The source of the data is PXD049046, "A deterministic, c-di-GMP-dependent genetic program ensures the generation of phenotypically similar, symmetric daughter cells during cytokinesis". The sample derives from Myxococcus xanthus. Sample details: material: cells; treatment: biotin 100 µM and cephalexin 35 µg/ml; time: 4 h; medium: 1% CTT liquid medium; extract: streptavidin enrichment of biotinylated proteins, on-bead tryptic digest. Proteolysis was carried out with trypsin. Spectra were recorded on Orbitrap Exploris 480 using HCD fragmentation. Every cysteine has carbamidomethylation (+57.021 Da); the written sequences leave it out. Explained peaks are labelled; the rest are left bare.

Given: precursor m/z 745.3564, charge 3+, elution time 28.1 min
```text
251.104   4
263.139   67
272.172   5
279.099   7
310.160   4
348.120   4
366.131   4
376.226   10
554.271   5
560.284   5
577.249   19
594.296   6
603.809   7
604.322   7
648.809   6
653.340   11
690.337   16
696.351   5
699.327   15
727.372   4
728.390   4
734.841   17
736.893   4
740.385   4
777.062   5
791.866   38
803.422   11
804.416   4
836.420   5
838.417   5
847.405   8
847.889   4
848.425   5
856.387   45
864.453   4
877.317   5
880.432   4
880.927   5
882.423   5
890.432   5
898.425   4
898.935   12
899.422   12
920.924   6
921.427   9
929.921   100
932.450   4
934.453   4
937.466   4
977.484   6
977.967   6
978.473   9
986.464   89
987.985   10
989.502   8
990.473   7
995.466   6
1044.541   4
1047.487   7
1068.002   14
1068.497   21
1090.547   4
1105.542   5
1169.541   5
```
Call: none found
Neutral mass: 2233.047 Da